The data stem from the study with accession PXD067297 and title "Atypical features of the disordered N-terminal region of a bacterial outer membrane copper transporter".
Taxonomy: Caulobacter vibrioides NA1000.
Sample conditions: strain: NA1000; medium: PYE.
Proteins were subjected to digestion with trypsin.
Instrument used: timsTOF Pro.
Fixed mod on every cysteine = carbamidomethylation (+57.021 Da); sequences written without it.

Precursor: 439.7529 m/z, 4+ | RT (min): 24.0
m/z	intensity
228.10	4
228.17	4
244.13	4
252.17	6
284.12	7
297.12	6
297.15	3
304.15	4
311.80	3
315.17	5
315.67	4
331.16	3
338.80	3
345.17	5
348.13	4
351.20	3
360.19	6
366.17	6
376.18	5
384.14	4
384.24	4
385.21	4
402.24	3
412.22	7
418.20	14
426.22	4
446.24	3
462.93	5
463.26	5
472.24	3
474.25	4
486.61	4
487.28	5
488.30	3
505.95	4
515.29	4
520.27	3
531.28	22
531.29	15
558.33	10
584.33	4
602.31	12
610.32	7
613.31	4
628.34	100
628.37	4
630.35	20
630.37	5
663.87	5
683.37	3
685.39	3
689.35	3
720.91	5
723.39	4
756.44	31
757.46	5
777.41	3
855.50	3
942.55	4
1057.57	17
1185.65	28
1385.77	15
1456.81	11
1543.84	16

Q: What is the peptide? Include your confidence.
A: IVSASIKDSVKPLNER - secure

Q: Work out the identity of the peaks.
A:
418.20,y3
531.29,y4
628.34,y5
756.44,y6
855.50,y7
942.55,y8
1057.57,y9
1185.65,y10
1385.77,y12
1456.81,y13
1543.84,y14
515.29,y14+++
610.32,y5-H2O
463.26,y8-NH3++
520.27,y9-H2O++
584.33,y10-H2O++
331.16,int. KDS

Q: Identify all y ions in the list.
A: y3, y4, y5, y6, y7, y8, y9, y10, y12, y13 and y14.

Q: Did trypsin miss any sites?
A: 1 in total, after K7.